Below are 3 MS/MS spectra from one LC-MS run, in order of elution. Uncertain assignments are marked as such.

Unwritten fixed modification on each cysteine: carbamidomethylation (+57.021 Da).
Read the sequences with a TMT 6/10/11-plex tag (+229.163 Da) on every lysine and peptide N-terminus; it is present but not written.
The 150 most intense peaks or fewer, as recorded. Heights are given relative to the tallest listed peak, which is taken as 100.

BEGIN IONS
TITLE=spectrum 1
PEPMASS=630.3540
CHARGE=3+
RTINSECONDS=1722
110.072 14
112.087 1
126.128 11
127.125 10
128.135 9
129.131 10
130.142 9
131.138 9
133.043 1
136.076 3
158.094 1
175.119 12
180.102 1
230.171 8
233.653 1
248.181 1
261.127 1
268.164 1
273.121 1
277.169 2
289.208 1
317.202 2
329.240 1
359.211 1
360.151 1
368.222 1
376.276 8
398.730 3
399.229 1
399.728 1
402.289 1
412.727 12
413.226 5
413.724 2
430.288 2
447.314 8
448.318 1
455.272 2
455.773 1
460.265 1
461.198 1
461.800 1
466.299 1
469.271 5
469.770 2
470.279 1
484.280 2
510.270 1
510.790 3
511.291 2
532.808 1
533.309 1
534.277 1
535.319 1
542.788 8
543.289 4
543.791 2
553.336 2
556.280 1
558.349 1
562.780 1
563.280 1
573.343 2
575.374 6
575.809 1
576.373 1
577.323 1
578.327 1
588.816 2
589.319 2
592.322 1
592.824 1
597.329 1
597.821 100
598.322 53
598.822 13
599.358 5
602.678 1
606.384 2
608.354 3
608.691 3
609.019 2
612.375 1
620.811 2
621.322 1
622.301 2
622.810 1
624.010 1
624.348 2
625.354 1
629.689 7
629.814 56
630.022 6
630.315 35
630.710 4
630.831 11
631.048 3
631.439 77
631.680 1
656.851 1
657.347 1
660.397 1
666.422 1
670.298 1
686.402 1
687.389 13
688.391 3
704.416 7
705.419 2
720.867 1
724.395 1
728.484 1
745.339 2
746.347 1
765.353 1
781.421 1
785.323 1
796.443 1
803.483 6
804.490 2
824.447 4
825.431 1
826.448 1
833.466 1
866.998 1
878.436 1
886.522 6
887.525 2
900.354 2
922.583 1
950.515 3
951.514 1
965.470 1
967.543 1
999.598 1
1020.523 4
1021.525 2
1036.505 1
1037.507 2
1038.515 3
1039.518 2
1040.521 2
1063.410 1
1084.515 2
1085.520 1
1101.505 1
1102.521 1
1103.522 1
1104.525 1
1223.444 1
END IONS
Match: ETLNHLM[Oxidation]VEQAK with an M+2 precursor
Confidence: near certain, 99%
Alternative assignments: none found
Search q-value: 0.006
Order not shown by the fragments: none
Matched peaks: 376.276 = y1, 447.314 = y2, 575.374 = y3, 704.416 = y4, 803.483 = y5, 950.515 = y6, 359.211 = b1, 460.265 = b2, 573.343 = b3, 687.389 = b4, 824.447 = b5, 412.727 = b5++, 469.271 = b6++, 542.788 = b7++, 592.322 = b8++, 720.867 = b10++, 430.288 = y2-NH3, 558.349 = y3-NH3, 686.402 = y4-H2O, 886.522 = y6-CH4SO, 534.277 = b7-NH3++, 608.354 = prec-CH4SO+++, 624.010 = prec-NH3+++, 629.689 = prec+++, 110.072 = immonium H, 230.171 = cleaved tag, 126.128 = reporter ion, 127.125 = reporter ion, 128.135 = reporter ion, 129.131 = reporter ion, 130.142 = reporter ion, 131.138 = reporter ion, 413.226 = b5++ 13C, 413.724 = b5++ 13C2, 448.318 = y2 13C, 469.770 = b6++ 13C, 543.289 = b7++ 13C, 543.791 = b7++ 13C2, 576.373 = y3 13C, 592.824 = b8++ 13C, 608.691 = prec-CH4SO+++ 13C, 624.348 = prec-NH3+++ 13C, 630.022 = prec+++ 13C, 688.391 = b4 13C, 705.419 = y4 13C, 804.490 = y5 13C, 887.525 = y6-CH4SO 13C, 951.514 = y6 13C

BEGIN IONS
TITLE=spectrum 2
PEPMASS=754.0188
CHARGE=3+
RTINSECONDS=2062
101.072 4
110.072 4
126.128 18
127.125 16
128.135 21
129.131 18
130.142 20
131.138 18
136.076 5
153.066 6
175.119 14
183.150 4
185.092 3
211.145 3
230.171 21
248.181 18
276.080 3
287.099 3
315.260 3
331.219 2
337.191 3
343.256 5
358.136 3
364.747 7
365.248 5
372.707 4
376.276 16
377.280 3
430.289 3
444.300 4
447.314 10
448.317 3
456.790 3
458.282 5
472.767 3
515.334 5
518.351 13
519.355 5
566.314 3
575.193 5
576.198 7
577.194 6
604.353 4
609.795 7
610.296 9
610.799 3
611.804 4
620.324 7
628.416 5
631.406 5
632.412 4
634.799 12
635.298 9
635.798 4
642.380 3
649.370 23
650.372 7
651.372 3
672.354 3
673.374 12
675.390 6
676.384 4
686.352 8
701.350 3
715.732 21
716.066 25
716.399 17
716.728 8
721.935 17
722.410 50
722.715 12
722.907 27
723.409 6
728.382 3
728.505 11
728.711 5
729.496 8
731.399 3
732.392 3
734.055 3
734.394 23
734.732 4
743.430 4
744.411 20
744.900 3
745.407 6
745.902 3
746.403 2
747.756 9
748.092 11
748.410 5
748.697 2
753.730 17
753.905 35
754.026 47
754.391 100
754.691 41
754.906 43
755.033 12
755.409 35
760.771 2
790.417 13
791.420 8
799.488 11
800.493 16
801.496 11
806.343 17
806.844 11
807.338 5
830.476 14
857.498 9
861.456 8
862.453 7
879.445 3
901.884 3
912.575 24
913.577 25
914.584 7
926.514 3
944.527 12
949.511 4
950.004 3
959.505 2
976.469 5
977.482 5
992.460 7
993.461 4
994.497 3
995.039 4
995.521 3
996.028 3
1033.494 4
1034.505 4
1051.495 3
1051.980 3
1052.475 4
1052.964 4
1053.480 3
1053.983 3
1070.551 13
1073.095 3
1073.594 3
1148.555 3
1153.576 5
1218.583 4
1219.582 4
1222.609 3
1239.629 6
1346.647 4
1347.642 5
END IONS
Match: IDMSSNN[Deamidated]GCMRDPTLYR
Confidence: long shot, 30%
Alternative assignments: none of these (likely, 70%)
Matched peaks: 175.119 = y1, 649.370 = y5, 634.799 = y10++, 901.884 = y15++, 343.256 = b1, 458.282 = b2, 992.460 = b7, 806.343 = b12++, 315.260 = a1, 430.289 = a2, 136.076 = immonium Y, 230.171 = cleaved tag, 126.128 = reporter ion, 127.125 = reporter ion, 128.135 = reporter ion, 129.131 = reporter ion, 130.142 = reporter ion, 131.138 = reporter ion, 635.298 = y10++ 13C, 635.798 = y10++ 13C2, 650.372 = y5 13C, 651.372 = y5 13C2, 806.844 = b12++ 13C, 993.461 = b7 13C

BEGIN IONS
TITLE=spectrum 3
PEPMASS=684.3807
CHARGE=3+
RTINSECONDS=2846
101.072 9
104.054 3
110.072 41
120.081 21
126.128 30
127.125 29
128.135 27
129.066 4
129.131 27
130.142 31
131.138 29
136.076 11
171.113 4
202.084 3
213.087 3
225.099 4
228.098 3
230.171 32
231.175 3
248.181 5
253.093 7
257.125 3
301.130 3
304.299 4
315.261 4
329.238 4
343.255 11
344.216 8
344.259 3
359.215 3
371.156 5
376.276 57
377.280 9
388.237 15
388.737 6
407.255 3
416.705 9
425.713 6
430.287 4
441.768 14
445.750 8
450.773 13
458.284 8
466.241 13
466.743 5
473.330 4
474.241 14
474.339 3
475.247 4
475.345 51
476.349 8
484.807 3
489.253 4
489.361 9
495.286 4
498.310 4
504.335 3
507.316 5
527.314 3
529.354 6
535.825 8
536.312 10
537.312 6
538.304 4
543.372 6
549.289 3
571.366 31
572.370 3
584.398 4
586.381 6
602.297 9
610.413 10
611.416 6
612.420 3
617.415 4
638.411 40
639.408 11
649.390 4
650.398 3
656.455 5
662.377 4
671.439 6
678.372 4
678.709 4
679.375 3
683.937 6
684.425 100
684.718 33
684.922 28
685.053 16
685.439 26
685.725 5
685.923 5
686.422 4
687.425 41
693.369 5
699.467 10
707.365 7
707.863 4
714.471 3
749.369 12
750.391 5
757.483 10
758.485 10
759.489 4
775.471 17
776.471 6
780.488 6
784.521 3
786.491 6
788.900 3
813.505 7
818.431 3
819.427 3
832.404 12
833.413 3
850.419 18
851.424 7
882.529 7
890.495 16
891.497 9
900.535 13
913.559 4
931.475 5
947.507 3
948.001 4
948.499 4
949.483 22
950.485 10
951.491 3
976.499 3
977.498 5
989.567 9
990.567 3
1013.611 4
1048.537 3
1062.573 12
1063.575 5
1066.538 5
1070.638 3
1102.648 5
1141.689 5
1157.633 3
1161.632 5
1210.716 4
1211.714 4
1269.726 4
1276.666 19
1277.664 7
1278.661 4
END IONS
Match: EN[Deamidated]GAFTVLVDHYVK
Confidence: near certain, 99%
Alternative assignments: none found
Mass error: +3.0 ppm
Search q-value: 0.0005
Order not shown by the fragments: G3-A4
Matched peaks: 376.276 = y1, 475.345 = y2, 638.411 = y3, 775.471 = y4, 388.237 = y4++, 890.495 = y5, 445.750 = y5++, 989.567 = y6, 495.286 = y6++, 1102.648 = y7, 359.215 = b1, 474.241 = b2, 602.297 = b4, 749.369 = b5, 850.419 = b6, 949.483 = b7, 1062.573 = b8, 1161.632 = b9, 1276.666 = b10, 707.365 = b11++, 788.900 = b12++, 832.404 = b6-H2O, 931.475 = b7-H2O, 678.372 = prec-H2O+++, 101.072 = internal-GA-CO, 129.066 = internal-GA, 225.099 = internal-DH-CO, 253.093 = internal-DH, 301.130 = internal-HY, 110.072 = immonium H, 120.081 = immonium F, 136.076 = immonium Y, 230.171 = cleaved tag, 126.128 = reporter ion, 127.125 = reporter ion, 128.135 = reporter ion, 129.131 = reporter ion, 130.142 = reporter ion, 131.138 = reporter ion, 231.175 = cleaved tag 13C, 377.280 = y1 13C, 388.737 = y4++ 13C, 475.247 = b2 13C, 476.349 = y2 13C, 678.709 = prec-H2O+++ 13C, 707.863 = b11++ 13C, 776.471 = y4 13C, 833.413 = b6-H2O 13C, 851.424 = b6 13C, 891.497 = y5 13C, 950.485 = b7 13C, 951.491 = b7 13C2, 990.567 = y6 13C, 1063.575 = b8 13C, 1277.664 = b10 13C, 1278.661 = b10 13C2

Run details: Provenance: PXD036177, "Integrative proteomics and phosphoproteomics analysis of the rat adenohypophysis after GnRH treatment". Species of origin: Rattus norvegicus. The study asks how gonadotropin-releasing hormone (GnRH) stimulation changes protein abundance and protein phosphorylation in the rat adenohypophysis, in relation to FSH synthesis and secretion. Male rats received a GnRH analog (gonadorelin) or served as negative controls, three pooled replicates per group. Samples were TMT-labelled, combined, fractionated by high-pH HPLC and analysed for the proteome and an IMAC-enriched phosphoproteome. Sample details: material: adenohypophysis; multiplexed conditions: negative control and GnRH (gonadorelin) treated. The proteins underwent trypsin digestion. Recorded with HCD fragmentation (instrument: Q Exactive HF).